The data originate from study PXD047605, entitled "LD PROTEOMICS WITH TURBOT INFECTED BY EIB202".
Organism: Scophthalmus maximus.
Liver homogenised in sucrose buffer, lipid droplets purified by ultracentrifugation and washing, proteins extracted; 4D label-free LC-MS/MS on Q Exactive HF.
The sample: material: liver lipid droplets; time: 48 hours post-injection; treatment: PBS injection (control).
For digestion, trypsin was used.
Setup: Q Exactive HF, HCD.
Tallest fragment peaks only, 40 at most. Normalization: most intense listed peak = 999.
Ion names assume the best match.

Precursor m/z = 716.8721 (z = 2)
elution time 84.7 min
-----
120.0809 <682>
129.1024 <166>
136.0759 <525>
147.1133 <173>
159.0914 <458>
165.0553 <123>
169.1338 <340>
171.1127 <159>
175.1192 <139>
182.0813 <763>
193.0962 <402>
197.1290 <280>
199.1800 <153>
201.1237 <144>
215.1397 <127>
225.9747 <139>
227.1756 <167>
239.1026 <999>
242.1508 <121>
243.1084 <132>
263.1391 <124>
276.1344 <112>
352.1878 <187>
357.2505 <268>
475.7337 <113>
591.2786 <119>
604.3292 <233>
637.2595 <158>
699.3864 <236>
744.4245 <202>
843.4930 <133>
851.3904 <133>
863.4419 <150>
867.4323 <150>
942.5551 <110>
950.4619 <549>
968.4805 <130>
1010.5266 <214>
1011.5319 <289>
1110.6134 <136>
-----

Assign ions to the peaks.
Imm-F 120.08 | Imm-Y 136.08 | int. IG 171.11 | y1 182.08 | int. LT-H2O 197.13 | int. LI-CO 199.18 | int. LT 215.14 | int. LI 227.18 | y2 239.10 | int. FQ 276.13 | y3 352.19 | b5 591.28 | b7 867.43 | b8-H2O 950.46 | b8 968.48

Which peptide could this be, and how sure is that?
VSFQEYLTLIGY 99%

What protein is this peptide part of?
EF-hand domain-containing protein (si:ch211-105c13.3, A0A8D3E4V3), residues 63 to 74.

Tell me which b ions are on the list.
b5, b7 and b8.